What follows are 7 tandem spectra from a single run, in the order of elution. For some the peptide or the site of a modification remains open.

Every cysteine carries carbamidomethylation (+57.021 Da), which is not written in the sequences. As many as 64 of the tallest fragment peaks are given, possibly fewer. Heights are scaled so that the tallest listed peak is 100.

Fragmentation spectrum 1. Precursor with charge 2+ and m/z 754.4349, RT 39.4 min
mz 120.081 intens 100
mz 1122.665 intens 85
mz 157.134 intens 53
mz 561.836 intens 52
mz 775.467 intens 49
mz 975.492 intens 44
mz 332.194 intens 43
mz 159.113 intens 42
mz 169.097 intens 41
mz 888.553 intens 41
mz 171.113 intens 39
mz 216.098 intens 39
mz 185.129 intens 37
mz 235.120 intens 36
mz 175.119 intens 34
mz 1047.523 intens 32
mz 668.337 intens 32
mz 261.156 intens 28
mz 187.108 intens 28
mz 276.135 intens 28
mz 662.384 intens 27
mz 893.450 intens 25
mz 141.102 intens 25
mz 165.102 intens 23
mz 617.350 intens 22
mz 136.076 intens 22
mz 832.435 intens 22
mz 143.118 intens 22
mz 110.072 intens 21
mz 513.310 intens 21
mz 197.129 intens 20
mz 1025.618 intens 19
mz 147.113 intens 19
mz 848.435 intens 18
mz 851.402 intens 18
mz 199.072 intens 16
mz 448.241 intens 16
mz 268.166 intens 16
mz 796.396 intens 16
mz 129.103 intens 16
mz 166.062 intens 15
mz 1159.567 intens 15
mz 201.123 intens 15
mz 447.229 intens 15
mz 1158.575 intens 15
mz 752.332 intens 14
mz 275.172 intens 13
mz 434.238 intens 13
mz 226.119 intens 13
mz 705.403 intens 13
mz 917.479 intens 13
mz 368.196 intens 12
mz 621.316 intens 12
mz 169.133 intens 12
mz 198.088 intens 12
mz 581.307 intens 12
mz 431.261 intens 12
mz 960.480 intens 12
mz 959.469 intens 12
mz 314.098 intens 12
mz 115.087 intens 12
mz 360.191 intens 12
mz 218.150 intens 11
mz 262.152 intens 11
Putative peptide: VASQPHLITSLVSR
Match confidence: 0.99
Labelled peaks:
- imm. H, 110.072
- a2, 143.118
- b2, 171.113
- y1, 175.119
- y2, 262.152
- b4-H2O, 368.196
- y9++, 513.310
- y10++, 561.836
- y11-NH3++, 617.350
- y6, 662.384
- y7, 775.467
- y8, 888.553
- y9, 1025.618
- y10, 1122.665

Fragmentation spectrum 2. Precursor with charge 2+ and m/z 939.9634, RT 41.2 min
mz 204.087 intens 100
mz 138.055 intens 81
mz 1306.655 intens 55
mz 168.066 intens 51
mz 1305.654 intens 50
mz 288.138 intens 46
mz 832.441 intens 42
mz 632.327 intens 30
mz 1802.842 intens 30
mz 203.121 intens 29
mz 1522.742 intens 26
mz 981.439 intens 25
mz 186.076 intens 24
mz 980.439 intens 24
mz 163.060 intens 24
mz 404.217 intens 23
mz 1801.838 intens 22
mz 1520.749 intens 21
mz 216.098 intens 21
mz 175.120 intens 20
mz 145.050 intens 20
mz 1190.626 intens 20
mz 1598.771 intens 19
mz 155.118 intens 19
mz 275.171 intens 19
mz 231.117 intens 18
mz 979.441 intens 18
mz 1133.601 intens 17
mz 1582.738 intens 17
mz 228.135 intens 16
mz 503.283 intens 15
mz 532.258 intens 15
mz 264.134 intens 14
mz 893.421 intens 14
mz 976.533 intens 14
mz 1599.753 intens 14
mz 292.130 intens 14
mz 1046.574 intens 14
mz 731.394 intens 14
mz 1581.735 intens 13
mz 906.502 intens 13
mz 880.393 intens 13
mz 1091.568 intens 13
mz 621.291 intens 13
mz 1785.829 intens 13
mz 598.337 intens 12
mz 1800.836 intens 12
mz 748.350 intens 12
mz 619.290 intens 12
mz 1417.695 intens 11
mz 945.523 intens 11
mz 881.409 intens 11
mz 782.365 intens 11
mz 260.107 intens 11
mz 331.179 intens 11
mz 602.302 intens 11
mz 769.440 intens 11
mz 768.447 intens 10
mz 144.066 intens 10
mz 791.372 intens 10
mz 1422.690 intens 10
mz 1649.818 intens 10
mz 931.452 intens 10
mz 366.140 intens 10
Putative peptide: VMGASQN(+0.98)GSTITVEVEGAK
Match confidence: 0.99
Labelled peaks:
- a2, 203.121
- internal GAS, 216.098
- b2, 231.117
- internal MGA, 260.107
- y3, 275.171
- b3, 288.138
- y4, 404.217
- y5, 503.283
- y6, 632.327
- y7, 731.394
- y8, 832.441
- prec-NH3++, 931.452
- y9, 945.523
- y10, 1046.574
- y11, 1133.601
- y12, 1190.626
- y13, 1305.654
- y13 iso1, 1306.655
- y15, 1520.749

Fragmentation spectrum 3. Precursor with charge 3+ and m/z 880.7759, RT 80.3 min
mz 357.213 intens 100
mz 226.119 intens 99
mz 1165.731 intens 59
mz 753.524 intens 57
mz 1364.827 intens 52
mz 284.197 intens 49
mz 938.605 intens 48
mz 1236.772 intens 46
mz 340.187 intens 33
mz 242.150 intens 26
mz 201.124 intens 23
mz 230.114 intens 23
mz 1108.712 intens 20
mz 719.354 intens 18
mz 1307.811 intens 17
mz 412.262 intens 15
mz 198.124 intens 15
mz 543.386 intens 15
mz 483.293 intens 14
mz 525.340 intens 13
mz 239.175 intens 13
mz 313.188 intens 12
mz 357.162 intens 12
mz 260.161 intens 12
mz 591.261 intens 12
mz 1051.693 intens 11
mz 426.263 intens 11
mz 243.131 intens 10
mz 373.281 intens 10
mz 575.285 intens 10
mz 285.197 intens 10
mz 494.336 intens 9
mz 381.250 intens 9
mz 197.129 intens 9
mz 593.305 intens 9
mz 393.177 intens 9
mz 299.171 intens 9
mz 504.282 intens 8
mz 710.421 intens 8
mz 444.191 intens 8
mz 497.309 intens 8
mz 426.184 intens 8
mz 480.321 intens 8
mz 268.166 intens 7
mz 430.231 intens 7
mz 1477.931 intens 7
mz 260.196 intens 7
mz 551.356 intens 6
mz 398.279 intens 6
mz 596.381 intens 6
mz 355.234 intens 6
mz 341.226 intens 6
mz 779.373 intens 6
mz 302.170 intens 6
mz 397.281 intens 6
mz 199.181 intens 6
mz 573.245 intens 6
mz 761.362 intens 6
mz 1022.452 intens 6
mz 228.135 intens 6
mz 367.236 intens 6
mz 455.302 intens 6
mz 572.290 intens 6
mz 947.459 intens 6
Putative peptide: TVTQYWNESLTELKPQMSFPQL
Match confidence: 0.90
Termini: one end was not made by the enzyme
Labelled peaks:
- b2, 201.124
- y2-H2O, 242.150
- y2-NH3, 243.131
- y2, 260.161
- b3, 302.170
- y3-NH3, 340.187
- internal PQM, 357.162
- y3, 357.213
- internal TQY, 393.177
- b4, 430.231
- internal PQMS, 444.191
- y4, 504.282
- b5-H2O, 575.285
- internal PQMSF, 591.261
- b6-H2O, 761.362
- b6, 779.373
- y8, 947.459
- b8, 1022.452

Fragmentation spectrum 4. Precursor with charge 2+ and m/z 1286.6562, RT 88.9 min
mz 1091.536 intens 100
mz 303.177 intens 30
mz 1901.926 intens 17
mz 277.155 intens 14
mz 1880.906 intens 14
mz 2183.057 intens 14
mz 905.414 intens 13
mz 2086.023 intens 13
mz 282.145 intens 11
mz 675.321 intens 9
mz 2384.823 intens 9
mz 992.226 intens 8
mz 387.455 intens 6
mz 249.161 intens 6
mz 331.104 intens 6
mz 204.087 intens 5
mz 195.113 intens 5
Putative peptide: LYIPPSPEGGCLGVLLTEWADQR with an M+1 precursor
Match confidence: 0.60
Labelled peaks:
- internal PP, 195.113
- a2, 249.161
- b2, 277.155
- internal PPS, 282.145
- y2, 303.177
- y5, 675.321
- y7, 905.414
- y20++, 1091.536

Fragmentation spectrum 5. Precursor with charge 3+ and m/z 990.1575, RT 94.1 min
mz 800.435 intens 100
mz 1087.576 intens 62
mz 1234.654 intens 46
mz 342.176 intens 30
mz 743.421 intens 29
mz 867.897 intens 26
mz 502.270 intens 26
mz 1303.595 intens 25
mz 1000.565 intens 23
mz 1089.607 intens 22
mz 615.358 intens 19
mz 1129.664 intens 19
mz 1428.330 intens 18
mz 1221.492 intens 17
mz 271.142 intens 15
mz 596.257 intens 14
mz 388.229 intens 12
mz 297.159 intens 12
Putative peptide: VGNAPFQTTEEELGNFFSSIGQINNVR
Match confidence: 0.90
Termini: one end was not made by the enzyme
Labelled peaks:
- b3, 271.142
- b4, 342.176
- y3, 388.229
- y4, 502.270
- y5, 615.358
- y6, 743.421
- y7, 800.435
- y9, 1000.565
- y10, 1087.576
- y11, 1234.654
- b12, 1303.595

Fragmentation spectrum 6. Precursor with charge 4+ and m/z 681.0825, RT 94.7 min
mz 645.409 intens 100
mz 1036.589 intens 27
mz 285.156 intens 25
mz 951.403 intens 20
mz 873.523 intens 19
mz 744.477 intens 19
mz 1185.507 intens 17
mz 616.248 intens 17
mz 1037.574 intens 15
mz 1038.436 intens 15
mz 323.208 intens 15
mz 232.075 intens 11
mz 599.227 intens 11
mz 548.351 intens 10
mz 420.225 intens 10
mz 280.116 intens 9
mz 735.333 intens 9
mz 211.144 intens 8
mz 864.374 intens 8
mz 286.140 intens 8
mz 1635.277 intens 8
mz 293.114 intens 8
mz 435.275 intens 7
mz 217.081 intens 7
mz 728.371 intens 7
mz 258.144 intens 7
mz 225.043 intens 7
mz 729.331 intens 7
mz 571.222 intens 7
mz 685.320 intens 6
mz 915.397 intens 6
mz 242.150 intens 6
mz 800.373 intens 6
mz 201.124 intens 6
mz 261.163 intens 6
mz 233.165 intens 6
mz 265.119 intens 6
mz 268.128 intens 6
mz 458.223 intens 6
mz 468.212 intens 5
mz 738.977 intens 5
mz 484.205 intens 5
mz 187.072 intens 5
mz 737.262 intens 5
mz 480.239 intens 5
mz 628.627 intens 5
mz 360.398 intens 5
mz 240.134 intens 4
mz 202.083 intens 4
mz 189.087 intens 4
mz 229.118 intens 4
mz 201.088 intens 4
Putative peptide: ACVNNGIADFNSCFLYEVPLLFR with an M+2 precursor
Match confidence: 0.90
Not ruled out: ACVNNGIADFN(+0.98)SCFLYEVPLLFR with an M+1 precursor (0.05)
The 1 Da shift has two readings: isotope or deamidation.
Labelled peaks (first sequence):
- internal AD, 187.072
- internal EV-CO, 201.124
- internal NS, 202.083
- internal PL, 211.144
- internal EV, 229.118
- b2, 232.075
- internal GIA, 242.150
- internal YE-CO, 265.119
- internal NGI, 285.156
- internal YE, 293.114
- y5++, 323.208
- y3, 435.275
- y4, 548.351
- b6-NH3, 599.227
- b6, 616.248
- y5, 645.409
- b7, 729.331
- y6, 744.477
- b8, 800.373
- y7, 873.523
- b9, 915.397
- y8, 1036.589

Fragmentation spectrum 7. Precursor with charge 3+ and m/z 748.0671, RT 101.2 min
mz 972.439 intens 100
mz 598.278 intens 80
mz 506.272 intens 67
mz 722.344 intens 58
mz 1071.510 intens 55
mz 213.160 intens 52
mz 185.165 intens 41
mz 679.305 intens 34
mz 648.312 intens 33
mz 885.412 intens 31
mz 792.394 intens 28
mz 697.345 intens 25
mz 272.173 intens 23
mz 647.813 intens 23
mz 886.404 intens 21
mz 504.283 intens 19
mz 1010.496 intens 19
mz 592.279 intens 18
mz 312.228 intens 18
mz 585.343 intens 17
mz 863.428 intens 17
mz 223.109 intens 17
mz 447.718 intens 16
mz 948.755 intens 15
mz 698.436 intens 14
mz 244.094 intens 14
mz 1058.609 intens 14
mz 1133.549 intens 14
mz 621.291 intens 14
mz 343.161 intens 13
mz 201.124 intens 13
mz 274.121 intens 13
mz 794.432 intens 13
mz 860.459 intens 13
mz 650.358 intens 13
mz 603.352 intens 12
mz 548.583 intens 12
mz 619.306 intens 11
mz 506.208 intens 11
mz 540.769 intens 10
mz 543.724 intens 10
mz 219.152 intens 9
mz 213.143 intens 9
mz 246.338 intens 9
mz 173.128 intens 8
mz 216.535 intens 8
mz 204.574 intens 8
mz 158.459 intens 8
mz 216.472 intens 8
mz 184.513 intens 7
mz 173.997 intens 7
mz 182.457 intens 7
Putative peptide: IVVFGSIVQDLVSYTDSFPR
Match confidence: 0.99
Labelled peaks:
- internal SI-CO, 173.128
- a2, 185.165
- internal SI, 201.124
- b2, 213.160
- internal QD, 244.094
- y2, 272.173
- b3, 312.228
- internal VQD, 343.161
- y4, 506.272
- b6-H2O, 585.343
- b6, 603.352
- y5, 621.291
- y6, 722.344
- y7, 885.412
- y8, 972.439
- y9, 1071.510

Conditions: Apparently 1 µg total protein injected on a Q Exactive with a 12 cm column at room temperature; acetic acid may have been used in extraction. Proteins were digested with trypsin. The data were collected using HCD fragmentation.